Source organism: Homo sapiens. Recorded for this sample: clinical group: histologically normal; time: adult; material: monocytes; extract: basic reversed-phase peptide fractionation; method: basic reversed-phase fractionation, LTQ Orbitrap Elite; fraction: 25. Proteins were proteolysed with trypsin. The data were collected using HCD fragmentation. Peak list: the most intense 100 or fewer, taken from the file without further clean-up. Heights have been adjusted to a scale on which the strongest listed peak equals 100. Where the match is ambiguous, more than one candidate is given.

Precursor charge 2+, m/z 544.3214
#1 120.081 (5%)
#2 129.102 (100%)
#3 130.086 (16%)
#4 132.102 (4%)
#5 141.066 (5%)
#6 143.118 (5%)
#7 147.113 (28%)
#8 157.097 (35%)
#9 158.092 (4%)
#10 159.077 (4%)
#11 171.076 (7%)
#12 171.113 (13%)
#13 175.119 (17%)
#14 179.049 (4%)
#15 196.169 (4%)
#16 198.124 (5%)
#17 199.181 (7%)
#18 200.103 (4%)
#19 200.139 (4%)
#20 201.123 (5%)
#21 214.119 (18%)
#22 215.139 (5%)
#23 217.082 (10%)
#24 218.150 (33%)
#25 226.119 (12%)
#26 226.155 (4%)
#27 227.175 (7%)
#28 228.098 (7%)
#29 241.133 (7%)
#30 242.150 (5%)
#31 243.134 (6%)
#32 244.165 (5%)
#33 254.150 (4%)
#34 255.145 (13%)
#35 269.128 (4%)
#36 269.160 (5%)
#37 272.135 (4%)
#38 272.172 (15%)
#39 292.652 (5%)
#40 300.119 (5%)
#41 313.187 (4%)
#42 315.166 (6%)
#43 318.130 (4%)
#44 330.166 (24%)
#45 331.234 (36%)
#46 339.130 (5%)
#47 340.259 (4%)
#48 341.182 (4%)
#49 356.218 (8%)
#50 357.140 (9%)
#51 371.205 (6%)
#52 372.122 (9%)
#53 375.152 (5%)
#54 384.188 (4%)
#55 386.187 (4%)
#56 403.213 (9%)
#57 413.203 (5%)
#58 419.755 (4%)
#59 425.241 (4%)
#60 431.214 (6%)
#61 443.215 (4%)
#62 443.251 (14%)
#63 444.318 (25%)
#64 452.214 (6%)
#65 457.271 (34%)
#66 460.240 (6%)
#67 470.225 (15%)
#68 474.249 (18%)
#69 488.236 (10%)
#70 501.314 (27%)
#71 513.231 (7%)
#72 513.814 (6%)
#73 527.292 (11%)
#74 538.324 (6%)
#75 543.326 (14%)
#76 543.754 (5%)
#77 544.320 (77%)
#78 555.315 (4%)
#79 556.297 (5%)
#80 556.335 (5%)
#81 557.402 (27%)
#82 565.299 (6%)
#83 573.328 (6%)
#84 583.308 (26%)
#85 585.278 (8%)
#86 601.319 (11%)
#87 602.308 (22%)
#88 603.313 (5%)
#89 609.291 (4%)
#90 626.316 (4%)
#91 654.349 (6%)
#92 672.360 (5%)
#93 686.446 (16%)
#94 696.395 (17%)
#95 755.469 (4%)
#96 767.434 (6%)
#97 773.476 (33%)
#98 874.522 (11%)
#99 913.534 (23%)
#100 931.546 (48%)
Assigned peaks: 129.102 a1, 544.320 p²⁺, 931.546 y9, 331.234 y3, 157.097 b1, 457.271 y9-H2O²⁺, 773.476 y7, 218.150 y2, 147.113 y1, 557.402 y5, 444.318 y4, 330.166 int SEL, 913.534 y9-H2O, 214.119 b2, 686.446 y6, 130.086 y1-NH3, 443.251 int SELL, 874.522 y8, 217.082 int SE, 356.218 int ELL, 513.231 b5-H2O, 199.181 int LL-CO, 227.175 int LL, 431.214 int TSEL, 315.166 b3, 243.134 int EL, 215.139 int EL-CO, 375.152 int GTSE, 201.123 y2-NH3, 300.119 int TSE-H2O, 141.066 int GT-H2O, 159.077 int GT, 755.469 y7-H2O, 384.188 b4-H2O, 200.139 y2-H2O, 318.130 int TSE, 626.316 b6-H2O, 340.259 int LLL
Sequences that fit:
#1 [Carbamyl]-LGTSELLLAK, 99%
Mods: carbamylation on the N-terminus
Elemental formula: C48H86N12O16
Calculated mass: 1086.6285 Da
Mass error: -0.2 ppm
Explained intensity: 59%